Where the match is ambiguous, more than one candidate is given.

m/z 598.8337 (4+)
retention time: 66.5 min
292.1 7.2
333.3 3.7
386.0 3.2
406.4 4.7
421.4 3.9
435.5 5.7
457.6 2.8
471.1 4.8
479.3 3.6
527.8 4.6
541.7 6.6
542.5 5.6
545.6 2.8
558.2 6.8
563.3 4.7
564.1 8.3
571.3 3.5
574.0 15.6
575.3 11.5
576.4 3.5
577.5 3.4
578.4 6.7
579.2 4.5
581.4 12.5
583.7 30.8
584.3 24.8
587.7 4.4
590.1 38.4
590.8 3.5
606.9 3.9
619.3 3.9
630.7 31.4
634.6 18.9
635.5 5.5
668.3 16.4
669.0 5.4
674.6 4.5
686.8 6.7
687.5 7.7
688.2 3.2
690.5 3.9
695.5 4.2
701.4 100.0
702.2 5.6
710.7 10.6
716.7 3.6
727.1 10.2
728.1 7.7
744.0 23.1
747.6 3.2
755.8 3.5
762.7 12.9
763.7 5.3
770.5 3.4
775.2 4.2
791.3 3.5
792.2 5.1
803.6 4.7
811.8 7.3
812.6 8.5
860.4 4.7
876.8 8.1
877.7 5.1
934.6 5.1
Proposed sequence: YKVLHEVAGKPMVEHVLESVK [high]
Formula: C109H178N28O30S; Error: +3.0 ppm; Explained intensity: 40%; Bond coverage: 9 of 20; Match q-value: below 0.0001; Source protein: Bifunctional protein GlmU (glmU, Q99WA4); Residues: 21-41; Precursor neutral mass: 2391.306 Da
Interpreted peaks:
mz,ion
701.4,y19^3
630.7,y17^3
634.6,y11^2
668.3,y18^3 or b12-18^2
574.0,b15^3
762.7,y14^2
575.3,y5
727.1,y13^2 or b13^2
876.8,y16^2
292.1,b2
333.3,y3
576.4,y5+i
770.5,b6

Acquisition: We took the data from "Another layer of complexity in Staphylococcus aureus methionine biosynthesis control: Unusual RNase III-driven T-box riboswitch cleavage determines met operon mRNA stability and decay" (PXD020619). The sample was sourced from Staphylococcus aureus subsp. aureus str. Newman. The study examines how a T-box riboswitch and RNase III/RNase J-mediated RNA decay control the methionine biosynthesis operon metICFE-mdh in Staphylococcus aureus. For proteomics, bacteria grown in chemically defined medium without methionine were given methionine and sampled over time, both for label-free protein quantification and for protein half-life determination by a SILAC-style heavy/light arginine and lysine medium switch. Conditions of this sample: strain: Newman; material: cells; medium: chemically defined medium without methionine; treatment: methionine addition after methionine deprivation; dose: 10 mM methionine; time: 240 min after methionine addition; method: Orbitrap Elite, label-free. Digestion protease: trypsin. Fragmentation = CID. Low-resolution MS/MS; allow 0.5 m/z on fragment masses.